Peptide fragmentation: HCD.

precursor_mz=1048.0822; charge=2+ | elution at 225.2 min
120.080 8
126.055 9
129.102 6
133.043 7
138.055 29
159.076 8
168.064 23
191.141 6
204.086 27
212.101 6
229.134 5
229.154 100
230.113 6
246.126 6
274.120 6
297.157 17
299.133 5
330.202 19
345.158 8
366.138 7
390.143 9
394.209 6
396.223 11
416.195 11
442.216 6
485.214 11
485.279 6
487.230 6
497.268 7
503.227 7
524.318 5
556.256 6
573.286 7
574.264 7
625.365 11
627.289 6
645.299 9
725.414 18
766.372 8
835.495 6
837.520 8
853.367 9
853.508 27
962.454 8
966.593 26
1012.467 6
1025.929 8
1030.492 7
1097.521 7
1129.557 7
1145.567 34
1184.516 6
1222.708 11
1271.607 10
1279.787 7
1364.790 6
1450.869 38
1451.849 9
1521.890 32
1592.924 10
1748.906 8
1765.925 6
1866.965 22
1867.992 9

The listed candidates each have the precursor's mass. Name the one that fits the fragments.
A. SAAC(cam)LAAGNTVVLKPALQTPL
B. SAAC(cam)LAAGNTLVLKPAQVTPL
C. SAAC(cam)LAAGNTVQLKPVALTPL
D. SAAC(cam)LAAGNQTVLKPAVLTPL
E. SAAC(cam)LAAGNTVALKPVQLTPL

B, namely SAAC(cam)LAAGNTLVLKPAQVTPL.

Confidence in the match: 99%
Explained peaks: {"229.15": "y(2)", "330.20": "y(3)", "725.41": "y(7)", "853.51": "y(8)", "966.59": "y(9)", "1279.79": "y(12)", "1450.87": "y(14)", "1521.89": "y(15)", "1592.92": "y(16)", "159.08": "b(2)", "230.11": "b(3)", "390.14": "b(4)", "503.23": "b(5)", "574.26": "b(6)", "645.30": "b(7)", "1030.49": "b(11)", "1129.56": "b(12)", "835.50": "y(8)-H2O", "212.10": "b(3)-H2O", "485.21": "b(5)-H2O", "556.26": "b(6)-H2O", "627.29": "b(7)-H2O", "1748.91": "b(18)-NH3", "246.13": "int. C(cam)L-CO", "274.12": "int. C(cam)L", "297.16": "int. PAQ", "345.16": "int. AC(cam)L", "396.22": "int. PAQV", "416.20": "int. AAC(cam)L", "497.27": "int. PAQVT", "133.04": "immonium C(cam)"}